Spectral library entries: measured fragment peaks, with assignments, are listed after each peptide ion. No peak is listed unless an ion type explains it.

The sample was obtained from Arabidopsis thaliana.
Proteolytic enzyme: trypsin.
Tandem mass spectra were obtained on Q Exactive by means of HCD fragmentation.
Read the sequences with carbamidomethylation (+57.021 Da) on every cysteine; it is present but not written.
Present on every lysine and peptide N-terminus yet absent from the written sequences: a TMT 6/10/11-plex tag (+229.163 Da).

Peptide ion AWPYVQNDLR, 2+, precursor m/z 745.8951
112.0866 3 immonium R-17
136.0753 6 immonium Y
158.0920 8 y1-17
159.0913 5 immonium W
175.1178 31 y1
228.1330 3 int. VQ
230.1691 61 tag ion
233.1282 5 int. PY-28
261.1236 7 int. PY
271.1767 9 y2-17
273.2109 23 a1
288.2013 100 y2
301.2054 55 b1
360.1905 4 int. PYV
403.2278 32 y3
447.2014 4 int. WPY
459.2899 15 a2
487.2847 31 b2
584.3397 3 b3
818.4749 6 a5
846.4691 9 b5
1004.5216 5 y8
1190.5988 4 y9
Conf.: 99%

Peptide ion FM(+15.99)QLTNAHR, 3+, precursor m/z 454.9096
110.0707 100 immonium H
112.0871 7 immonium R-17
120.0803 19 immonium F
158.0920 11 y1-17
175.1178 60 y1
230.1687 56 tag ion
295.1500 7 y2-17
312.1786 10 y2
349.2427 11 a1
377.2351 28 b1
383.2146 9 y3
460.2704 11 b2-64
497.2576 27 y4
524.2721 30 b2
581.2801 7 y5-17
588.3331 21 b3-64
598.3002 40 y5
624.3373 11 a3
652.3308 23 b3
Conf.: 99%

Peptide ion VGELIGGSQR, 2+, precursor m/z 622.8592
112.0867 8 immonium R-17
158.0916 13 y1-17
175.1181 56 y1
230.1688 100 tag ion
286.1466 5 y2-17
301.2428 17 a1
329.2361 17 b1
373.1848 5 y3-17
386.2564 7 b2
487.3042 11 a3
504.2477 7 y5
515.3036 28 b3
614.3525 10 precursor-17^2+
617.3338 5 y6
628.3858 28 b4
730.4210 10 y7
741.4680 10 b5
916.4797 11 y9
Conf.: 99%

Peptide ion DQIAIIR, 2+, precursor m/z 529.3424
112.0890 6 immonium R-17
158.0949 16 y1-17
175.1223 100 y1
230.1745 52 tag ion
271.1810 16 y2-17
288.2099 7 y2
313.1933 4 int. QIA
345.2039 29 b1
401.2942 4 y3
445.2689 13 a2
472.3341 4 y4
473.2631 28 b2
558.3545 12 a3
585.4257 5 y5
586.3475 29 b3
629.3876 4 a4
657.3899 55 b4
696.4523 5 y6-17
713.4818 16 y6
742.4747 4 a5
770.4755 25 b5
Conf.: 99%

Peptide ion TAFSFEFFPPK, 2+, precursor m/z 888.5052
120.0824 63 immonium F
230.1732 100 tag ion
331.2254 16 b1
376.2802 93 y1
402.2621 12 b2
473.3377 28 y2
570.3875 62 y3
783.4385 14 b5
912.4991 27 b6
1059.5325 16 b7
Conf.: 99%